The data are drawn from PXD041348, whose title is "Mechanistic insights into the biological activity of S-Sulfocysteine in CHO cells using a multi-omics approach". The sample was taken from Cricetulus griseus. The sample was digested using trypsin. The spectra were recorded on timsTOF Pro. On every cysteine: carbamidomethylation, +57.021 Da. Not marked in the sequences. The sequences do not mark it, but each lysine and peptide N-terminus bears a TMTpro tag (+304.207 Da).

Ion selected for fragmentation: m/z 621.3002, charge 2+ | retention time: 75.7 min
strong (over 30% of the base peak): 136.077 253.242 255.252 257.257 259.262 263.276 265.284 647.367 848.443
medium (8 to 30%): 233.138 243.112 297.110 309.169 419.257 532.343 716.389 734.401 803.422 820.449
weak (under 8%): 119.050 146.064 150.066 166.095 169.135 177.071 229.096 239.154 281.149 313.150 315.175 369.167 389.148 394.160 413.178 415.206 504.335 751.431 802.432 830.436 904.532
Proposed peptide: NIDSNPYD - 99%
PTMs: only the fixed ones
Molecular formula: C47[13C]7H81N11[15N]2O20
Explained intensity: 32%
Bonds covered: 6 of 7
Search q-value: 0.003
Protein's organism: Cricetulus griseus
Residues the ladder does not order: Y7-D8
Labelled peaks: y2 (297.110); y3 (394.160); b1 (419.257); b2 (532.343); b3 (647.367); b4 (734.401); b5 (848.443); b4-H2O (716.389); b5-H2O (830.436); a5 (820.449); Y immonium (136.077)